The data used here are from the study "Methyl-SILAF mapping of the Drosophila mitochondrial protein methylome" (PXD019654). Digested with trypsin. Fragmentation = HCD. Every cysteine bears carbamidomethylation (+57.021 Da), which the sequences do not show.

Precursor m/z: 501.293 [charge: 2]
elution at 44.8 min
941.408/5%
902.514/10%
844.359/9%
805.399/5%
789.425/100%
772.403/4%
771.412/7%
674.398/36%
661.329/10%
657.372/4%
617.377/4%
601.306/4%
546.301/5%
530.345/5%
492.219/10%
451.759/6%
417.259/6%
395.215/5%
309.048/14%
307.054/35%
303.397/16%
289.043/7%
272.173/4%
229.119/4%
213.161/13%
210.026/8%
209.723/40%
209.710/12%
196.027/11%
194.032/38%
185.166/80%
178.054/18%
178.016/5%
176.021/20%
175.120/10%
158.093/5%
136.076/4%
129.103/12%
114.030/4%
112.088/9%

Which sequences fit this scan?
VIDGSINRK
Probability: 99%

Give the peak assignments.
y3 +NRK	417.26
y4 +I	530.35
y5 +S	617.38
y6 +G	674.40
y7 +D	789.43
y7^2+	395.22
y8 +I	902.51
y8^2+	451.76
b2 +VI	213.16
y1-18	129.10
y6-17	657.37
y7-18	771.41
y7-17	772.40
a2	185.17
int. ID	229.12
imm R-17	112.09